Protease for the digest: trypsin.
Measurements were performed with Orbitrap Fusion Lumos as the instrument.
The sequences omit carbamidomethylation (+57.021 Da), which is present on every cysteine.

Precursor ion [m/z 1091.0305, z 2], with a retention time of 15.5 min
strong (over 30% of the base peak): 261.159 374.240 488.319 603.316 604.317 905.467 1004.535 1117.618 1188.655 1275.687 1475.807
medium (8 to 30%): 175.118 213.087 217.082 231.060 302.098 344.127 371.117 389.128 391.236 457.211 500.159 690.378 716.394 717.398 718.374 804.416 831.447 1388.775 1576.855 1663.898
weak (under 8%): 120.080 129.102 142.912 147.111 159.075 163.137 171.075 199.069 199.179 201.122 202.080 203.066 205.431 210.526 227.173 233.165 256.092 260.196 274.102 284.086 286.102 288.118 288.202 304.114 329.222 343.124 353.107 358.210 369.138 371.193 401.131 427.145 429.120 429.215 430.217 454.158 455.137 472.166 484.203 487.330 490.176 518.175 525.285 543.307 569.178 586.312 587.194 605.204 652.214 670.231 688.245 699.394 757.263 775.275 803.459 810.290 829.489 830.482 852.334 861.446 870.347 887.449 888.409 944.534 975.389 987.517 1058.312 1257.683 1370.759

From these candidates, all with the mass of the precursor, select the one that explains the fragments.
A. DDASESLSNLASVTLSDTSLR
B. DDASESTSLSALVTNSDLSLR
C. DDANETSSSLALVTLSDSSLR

B. In terms of matched b and y ions, the counts are 9 for A, 19 for B and 4 for C.

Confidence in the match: 99%
Matched peaks: y1 175.118, y2 288.202, y4 488.319, y6 690.378, y7 804.416, y8 905.467, y9 1004.535, y10 1117.618, y11 1188.655, y12 1275.687, y13 1388.775, y14 1475.807, y15 1576.855, y16 1663.898, b2 231.060, b3 302.098, b4 389.128, b5 518.175, b6 605.204, y3-NH3 358.210, y5-NH3 586.312, y8-H2O 887.449, y9-NH3 987.517, y12-H2O 1257.683, y13-H2O 1370.759, b3-H2O 284.086, b4-H2O 371.117, b5-H2O 500.159, b6-H2O 587.194, b7-H2O 688.245, b8-H2O 775.275, b10-H2O 975.389, a2 203.066, a3 274.102, a5 490.176, internal AS 159.075, internal SE-H2O 199.069, internal SL 201.122, internal SE 217.082, internal SES-H2O 286.102, internal ASE 288.118, internal SES 304.114